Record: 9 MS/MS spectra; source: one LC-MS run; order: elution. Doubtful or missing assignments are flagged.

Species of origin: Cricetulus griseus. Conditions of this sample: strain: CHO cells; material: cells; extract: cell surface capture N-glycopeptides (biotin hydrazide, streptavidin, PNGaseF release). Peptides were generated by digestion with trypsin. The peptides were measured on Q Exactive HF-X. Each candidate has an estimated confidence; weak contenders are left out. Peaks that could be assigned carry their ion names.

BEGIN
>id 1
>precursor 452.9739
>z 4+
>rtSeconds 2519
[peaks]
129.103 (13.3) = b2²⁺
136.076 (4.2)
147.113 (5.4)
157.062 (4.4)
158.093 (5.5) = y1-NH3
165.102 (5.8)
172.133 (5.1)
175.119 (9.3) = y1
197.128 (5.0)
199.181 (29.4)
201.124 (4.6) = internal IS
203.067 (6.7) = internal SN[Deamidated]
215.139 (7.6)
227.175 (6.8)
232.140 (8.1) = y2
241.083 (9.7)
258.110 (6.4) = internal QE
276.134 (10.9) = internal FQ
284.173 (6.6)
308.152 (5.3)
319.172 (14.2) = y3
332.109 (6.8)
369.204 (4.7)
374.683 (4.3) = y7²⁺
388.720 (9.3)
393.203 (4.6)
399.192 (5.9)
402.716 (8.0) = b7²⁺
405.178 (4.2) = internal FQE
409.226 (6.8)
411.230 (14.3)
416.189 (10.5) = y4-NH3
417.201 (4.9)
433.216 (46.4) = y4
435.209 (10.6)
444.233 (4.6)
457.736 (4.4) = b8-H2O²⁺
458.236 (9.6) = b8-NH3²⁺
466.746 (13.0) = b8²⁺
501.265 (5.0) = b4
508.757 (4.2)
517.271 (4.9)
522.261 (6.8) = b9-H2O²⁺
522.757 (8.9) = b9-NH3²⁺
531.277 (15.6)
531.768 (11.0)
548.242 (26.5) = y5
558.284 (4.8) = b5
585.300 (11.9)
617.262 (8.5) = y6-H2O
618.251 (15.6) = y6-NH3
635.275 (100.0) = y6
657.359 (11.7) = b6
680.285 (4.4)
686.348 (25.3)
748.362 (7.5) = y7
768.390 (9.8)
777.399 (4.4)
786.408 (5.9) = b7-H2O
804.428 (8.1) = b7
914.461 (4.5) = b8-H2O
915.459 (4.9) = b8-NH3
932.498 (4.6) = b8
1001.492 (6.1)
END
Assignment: KKEN[Deamidated]GVFQEISN[Deamidated]NSGR
Est. probability: 0.98
Also possible: n/a

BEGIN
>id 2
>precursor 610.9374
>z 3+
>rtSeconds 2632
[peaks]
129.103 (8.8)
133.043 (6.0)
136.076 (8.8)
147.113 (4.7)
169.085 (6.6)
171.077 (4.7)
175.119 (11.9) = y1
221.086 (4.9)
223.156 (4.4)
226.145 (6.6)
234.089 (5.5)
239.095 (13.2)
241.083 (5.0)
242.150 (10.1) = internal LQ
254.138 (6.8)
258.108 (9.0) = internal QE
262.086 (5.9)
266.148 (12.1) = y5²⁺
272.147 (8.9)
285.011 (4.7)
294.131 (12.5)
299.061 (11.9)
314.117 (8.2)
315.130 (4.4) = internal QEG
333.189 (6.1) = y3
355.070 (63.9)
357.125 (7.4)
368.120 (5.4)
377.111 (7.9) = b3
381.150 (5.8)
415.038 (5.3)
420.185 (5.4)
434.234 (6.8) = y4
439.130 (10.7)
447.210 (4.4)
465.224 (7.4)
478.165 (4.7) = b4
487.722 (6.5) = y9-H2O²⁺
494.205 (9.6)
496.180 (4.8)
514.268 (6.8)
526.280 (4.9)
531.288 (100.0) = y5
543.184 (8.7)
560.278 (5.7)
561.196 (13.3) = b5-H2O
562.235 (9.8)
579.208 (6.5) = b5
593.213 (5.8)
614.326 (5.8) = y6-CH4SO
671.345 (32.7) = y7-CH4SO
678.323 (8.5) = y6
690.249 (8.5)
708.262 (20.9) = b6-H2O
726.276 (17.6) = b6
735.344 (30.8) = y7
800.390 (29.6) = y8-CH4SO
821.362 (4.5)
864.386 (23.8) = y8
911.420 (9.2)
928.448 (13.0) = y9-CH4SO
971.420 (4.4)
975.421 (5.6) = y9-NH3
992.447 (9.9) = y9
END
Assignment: C[+58.0055]TNTTFLQEGM[+15.9949]PTSAR
Est. probability: 0.90
Also possible: n/a

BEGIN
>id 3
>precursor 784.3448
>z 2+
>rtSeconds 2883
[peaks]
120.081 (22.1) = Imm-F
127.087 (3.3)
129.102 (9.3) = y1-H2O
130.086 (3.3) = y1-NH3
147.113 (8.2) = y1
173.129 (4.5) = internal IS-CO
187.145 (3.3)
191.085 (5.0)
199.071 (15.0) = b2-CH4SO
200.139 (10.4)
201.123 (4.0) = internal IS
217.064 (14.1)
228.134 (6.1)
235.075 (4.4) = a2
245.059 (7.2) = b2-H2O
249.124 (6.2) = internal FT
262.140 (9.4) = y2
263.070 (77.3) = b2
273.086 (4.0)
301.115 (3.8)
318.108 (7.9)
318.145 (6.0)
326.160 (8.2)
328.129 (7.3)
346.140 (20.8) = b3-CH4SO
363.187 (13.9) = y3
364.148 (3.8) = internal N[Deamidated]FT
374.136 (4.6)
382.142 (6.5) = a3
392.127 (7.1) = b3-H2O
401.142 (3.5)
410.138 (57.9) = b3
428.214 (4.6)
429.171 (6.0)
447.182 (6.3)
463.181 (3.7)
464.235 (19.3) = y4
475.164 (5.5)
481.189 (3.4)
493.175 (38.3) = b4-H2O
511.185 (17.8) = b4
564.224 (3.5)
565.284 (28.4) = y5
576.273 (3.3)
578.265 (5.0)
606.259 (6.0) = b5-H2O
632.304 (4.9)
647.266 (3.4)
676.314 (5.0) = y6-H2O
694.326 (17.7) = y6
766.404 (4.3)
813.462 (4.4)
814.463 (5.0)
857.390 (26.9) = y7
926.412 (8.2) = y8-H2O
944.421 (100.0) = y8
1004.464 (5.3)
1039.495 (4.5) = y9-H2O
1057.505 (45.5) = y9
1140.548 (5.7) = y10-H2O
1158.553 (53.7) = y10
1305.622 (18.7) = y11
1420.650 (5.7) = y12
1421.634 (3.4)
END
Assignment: M[Oxidation]N[Deamidated]FTISYETTTN[Deamidated]K
Est. probability: 0.99
Also possible: n/a

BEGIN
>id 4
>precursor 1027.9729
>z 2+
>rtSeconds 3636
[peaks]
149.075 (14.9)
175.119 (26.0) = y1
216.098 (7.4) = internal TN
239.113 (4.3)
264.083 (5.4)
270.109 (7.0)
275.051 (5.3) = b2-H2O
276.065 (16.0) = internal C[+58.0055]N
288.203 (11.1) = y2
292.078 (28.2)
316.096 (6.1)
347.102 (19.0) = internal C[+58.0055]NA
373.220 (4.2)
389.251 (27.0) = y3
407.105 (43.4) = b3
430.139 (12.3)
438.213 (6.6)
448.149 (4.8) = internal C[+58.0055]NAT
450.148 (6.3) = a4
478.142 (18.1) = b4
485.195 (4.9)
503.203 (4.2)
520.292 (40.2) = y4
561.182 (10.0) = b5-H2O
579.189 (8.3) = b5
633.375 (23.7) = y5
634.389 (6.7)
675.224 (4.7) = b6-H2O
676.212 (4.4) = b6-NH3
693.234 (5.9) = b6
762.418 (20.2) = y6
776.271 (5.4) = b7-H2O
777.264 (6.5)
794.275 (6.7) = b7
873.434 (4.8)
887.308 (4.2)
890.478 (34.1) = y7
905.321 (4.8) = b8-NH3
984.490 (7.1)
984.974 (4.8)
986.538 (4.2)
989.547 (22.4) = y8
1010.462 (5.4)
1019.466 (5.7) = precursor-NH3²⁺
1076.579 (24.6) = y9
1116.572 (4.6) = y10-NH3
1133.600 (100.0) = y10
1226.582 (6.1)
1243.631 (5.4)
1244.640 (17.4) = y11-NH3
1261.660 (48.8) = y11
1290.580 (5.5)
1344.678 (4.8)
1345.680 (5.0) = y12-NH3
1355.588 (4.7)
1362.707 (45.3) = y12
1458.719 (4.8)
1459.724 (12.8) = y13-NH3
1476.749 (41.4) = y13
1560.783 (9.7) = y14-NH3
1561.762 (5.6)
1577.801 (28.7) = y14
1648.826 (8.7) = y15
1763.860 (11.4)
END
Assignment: MC[+58.0055]NATNTQGSVQEIMTLR
Est. probability: 0.90
Also possible: n/a

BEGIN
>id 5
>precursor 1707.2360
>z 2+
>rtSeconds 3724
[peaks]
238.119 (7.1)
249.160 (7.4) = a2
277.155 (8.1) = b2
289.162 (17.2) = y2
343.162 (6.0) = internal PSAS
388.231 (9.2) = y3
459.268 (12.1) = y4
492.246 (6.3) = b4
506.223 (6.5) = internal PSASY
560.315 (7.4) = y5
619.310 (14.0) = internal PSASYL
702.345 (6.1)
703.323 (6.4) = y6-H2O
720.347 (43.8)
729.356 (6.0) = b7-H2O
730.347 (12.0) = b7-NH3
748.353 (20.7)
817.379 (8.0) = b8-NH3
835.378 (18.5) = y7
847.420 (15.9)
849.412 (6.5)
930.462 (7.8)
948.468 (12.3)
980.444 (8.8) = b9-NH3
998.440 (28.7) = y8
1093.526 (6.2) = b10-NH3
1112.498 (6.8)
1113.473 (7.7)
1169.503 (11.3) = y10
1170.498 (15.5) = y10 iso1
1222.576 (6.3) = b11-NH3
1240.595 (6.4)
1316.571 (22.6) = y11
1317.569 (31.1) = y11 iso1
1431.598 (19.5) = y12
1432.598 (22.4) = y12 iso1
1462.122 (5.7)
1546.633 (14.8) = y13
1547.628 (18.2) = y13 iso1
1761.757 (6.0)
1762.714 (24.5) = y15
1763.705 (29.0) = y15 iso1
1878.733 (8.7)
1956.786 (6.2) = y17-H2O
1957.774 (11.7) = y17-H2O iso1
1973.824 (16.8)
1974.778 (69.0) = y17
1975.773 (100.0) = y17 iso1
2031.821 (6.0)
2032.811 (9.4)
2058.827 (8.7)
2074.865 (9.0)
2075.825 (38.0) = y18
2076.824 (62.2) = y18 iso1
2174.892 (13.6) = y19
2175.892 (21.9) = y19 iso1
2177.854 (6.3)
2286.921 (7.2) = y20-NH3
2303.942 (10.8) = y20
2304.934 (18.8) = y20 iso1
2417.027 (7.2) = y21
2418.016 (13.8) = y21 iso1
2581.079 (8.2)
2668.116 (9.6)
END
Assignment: IYNTPSASYLEVTPDSEN[+0.9840]DFGNYNC[+58.0055]TAVNR
Est. probability: 0.80
Also possible: IYNTPSASYLEVTPDSENDFGN[+0.9840]YNC[+58.0055]TAVNR (0.10)
Positional isomers that this scan does not fully resolve.

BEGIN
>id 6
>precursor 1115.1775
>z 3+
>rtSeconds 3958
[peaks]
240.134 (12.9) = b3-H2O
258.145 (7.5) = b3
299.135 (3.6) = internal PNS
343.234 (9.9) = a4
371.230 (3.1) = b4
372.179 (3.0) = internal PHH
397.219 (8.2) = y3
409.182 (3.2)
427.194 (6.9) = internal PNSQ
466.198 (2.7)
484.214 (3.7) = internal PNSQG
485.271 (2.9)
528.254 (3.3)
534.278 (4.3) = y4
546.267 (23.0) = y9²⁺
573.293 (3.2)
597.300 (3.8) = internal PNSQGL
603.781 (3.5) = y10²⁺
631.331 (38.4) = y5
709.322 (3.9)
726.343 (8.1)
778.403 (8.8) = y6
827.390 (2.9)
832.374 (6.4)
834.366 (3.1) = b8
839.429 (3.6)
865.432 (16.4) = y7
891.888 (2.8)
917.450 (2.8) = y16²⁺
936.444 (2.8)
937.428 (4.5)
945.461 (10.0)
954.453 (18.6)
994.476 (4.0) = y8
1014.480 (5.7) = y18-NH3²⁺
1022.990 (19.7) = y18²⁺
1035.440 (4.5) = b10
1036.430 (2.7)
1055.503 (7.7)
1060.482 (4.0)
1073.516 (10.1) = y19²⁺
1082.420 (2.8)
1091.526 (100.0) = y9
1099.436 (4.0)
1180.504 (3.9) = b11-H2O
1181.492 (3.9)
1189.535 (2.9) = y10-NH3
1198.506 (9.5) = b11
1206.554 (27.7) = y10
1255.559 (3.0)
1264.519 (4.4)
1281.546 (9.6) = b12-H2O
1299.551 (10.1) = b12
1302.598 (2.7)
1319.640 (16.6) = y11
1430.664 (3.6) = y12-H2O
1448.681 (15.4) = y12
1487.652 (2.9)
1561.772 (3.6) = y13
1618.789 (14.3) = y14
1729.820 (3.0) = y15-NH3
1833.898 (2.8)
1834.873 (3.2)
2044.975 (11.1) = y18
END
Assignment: VTGLSNC[+58.0055]TSNYTPNSQGLELDPESFPHHLQ
Est. probability: 0.90
Also possible: n/a

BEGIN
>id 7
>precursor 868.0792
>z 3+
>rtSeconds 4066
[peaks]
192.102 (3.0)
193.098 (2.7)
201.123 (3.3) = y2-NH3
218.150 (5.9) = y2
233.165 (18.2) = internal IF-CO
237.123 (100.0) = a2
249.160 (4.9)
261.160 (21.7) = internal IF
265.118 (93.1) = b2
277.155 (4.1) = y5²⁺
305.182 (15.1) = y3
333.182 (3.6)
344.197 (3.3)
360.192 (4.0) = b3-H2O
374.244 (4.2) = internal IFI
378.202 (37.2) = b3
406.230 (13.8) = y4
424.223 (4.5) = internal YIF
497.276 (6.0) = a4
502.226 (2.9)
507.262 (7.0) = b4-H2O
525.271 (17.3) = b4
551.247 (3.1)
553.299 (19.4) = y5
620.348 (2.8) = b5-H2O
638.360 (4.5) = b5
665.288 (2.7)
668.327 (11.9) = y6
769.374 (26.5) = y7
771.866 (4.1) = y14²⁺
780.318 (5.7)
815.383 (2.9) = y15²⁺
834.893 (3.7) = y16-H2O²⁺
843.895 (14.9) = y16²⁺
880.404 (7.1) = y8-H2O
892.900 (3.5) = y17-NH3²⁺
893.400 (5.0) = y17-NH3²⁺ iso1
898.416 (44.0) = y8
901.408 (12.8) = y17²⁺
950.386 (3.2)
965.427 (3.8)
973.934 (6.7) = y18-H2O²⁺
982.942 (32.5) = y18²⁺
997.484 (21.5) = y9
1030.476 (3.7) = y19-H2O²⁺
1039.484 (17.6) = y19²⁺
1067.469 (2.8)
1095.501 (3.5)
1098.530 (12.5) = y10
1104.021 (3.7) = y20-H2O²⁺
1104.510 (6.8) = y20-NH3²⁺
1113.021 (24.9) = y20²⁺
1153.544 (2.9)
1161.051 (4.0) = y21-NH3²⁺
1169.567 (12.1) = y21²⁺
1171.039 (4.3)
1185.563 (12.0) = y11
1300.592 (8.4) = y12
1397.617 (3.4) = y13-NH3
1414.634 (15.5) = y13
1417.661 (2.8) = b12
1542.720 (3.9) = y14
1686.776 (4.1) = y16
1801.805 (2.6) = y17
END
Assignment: TYIFIYDGSKNN[Deamidated]STVETN[Deamidated]FTSAK
Est. probability: 0.95
Also possible: n/a

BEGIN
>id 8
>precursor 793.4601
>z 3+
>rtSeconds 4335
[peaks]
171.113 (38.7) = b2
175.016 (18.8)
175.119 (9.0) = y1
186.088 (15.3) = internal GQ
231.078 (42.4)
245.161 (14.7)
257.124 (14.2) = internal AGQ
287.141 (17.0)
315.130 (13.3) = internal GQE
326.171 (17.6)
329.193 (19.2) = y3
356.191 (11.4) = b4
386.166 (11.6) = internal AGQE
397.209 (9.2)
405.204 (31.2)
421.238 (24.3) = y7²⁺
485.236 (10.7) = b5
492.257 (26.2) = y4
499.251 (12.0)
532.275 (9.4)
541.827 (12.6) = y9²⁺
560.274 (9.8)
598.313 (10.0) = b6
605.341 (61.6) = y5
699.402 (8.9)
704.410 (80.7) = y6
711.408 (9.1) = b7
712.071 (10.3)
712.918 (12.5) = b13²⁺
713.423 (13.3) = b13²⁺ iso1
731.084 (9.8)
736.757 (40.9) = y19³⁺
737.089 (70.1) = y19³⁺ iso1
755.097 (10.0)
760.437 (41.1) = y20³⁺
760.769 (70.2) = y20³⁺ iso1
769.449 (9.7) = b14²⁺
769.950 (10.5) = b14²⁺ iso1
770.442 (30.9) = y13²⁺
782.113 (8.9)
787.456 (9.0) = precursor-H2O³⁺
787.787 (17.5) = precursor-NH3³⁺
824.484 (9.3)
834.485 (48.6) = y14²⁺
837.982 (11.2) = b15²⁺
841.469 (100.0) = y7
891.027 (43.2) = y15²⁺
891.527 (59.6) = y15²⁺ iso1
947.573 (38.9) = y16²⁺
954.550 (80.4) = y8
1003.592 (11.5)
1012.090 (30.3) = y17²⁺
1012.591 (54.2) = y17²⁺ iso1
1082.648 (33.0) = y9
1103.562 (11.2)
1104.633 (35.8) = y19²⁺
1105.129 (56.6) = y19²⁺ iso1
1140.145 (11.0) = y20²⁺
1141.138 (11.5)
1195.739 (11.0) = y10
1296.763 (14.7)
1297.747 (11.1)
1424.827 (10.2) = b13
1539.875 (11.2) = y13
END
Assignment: VAGQELLKN[Deamidated]QTLKLHVLYGPR
Est. probability: 0.95
Also possible: n/a

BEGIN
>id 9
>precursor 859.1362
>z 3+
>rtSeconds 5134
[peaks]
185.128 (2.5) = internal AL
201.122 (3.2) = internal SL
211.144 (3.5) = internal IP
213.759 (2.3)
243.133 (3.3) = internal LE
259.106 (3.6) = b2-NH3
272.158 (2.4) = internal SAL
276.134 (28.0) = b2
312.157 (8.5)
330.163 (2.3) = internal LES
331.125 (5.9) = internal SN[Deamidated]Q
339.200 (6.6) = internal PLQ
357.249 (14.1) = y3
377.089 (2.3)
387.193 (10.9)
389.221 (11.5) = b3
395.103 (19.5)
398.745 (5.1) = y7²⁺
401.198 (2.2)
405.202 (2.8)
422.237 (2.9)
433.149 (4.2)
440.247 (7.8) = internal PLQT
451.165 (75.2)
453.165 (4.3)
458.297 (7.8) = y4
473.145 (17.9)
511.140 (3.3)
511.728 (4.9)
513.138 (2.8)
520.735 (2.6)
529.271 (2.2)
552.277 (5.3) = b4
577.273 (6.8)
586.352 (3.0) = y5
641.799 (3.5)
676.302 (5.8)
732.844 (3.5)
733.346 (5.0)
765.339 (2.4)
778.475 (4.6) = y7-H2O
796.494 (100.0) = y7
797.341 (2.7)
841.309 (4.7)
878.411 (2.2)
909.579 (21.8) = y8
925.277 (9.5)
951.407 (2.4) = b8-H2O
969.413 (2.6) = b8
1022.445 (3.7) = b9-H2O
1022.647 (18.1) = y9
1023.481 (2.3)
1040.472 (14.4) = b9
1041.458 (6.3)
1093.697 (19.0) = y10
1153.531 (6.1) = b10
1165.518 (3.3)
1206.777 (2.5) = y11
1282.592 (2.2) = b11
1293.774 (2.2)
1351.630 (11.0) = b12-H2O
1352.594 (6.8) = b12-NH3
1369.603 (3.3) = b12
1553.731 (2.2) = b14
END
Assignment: FQIYSN[Deamidated]QSALESLALIPLQTPLK
Est. probability: 0.90
Also possible: n/a